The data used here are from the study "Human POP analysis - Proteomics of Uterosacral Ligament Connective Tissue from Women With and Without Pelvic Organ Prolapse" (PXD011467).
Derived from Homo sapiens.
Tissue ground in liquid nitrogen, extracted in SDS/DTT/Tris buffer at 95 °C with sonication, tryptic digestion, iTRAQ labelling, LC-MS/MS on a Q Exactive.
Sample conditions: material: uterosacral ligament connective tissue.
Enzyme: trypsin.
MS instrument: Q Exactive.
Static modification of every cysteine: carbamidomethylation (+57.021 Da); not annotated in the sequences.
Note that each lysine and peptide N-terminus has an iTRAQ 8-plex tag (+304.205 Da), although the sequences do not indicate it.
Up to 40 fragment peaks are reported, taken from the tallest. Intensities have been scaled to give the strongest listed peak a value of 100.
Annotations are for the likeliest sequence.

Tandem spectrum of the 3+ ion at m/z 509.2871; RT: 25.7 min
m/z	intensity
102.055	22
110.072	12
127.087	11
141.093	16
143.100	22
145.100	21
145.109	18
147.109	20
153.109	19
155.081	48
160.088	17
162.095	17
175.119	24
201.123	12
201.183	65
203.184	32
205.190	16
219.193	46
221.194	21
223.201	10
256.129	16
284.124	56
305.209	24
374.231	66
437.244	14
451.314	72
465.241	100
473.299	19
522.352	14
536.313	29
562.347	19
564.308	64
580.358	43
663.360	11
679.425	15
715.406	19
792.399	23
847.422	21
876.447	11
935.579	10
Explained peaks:
451.314 y1
580.358 y2
679.425 y3
465.241 b1
564.308 b2
847.422 b5
562.347 y2-H2O
437.244 a1
536.313 a2
284.124 int. PGE
102.055 imm(E)
305.209 whole tag
Rank 1: CVPGEVEK 99%
Modifications: only the fixed ones; Calculated mass: 1524.8431 Da; From protein: Nidogen-1 (NID1, P14543); Taxon: Homo sapiens; Residues whose order the peaks leave open: P3-E5